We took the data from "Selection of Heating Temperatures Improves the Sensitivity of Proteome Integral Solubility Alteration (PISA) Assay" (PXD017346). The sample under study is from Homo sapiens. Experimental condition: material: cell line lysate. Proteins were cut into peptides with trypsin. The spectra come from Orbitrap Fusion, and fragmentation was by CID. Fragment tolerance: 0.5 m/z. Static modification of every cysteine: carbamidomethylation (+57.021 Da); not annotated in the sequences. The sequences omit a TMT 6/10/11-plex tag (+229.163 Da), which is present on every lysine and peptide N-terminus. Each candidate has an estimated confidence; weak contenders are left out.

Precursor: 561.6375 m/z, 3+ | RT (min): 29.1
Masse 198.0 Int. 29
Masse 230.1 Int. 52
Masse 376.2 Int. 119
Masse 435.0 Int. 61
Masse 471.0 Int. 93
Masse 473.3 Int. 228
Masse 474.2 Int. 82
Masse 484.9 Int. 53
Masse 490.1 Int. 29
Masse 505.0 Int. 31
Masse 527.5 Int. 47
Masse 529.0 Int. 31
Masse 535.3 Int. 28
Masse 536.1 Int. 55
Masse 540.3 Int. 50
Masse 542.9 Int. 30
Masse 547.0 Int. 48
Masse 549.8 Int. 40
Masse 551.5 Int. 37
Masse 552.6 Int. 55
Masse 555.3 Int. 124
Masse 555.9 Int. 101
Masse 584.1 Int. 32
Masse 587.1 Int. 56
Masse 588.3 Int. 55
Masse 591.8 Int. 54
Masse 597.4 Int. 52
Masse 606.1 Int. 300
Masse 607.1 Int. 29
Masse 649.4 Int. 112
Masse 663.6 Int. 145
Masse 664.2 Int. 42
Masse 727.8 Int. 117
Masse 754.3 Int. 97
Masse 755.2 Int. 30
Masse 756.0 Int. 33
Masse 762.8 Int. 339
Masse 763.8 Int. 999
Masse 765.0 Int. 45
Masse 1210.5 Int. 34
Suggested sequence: GVSMPNMLEPK with a sodium ion in place of a proton (+21.982 Da) (unlocalised)
Reliability: 65%
Other contenders: another sequence or form, 35%
Precursor neutral mass: 1681.891 Da
Marked peaks: 376.2 (y1) | 435.0 (y5++) | 473.3 (y2 or b3) | 540.3 (y7++) | 555.9 (precursor-H2O+++) | 606.1 (y8++ or b9++) | 649.4 (y9++)